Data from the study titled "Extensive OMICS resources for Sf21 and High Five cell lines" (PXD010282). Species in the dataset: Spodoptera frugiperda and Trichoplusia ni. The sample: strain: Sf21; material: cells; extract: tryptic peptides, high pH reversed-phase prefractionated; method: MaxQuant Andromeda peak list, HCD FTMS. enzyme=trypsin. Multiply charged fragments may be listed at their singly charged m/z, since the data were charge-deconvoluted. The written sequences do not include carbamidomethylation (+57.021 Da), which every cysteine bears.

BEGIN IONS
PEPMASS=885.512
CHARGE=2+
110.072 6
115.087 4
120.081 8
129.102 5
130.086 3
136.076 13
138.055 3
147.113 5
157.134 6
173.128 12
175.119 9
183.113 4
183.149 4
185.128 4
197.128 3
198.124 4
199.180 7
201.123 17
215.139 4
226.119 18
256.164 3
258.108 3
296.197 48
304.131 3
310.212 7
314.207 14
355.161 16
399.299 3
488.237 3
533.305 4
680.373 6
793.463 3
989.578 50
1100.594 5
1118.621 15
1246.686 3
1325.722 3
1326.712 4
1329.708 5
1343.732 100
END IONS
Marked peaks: {"175.119": "y1", "533.305": "y5", "680.373": "y6", "793.463": "y7", "989.578": "y9", "1118.621": "y10", "1246.686": "y11", "1343.732": "y12", "201.123": "b2", "314.207": "b3", "1325.722": "y12-H2O", "1326.712": "y12-NH3", "183.113": "b2-H2O", "296.197": "b3-H2O", "173.128": "a2", "197.128": "internal PV", "198.124": "internal PQ-CO", "215.139": "internal TI", "226.119": "internal PQ", "258.108": "internal QE", "310.212": "internal PVL", "355.161": "internal PQE", "120.081": "F immonium"}
Possible sequences:
1. LSIIPQEPVLFSGTIR (0.40)
2. ISIIPQEPVLFSATVR (0.35)
3. ISIIPQEPVLFSASLR (0.15)
The evidence is split between these peptides.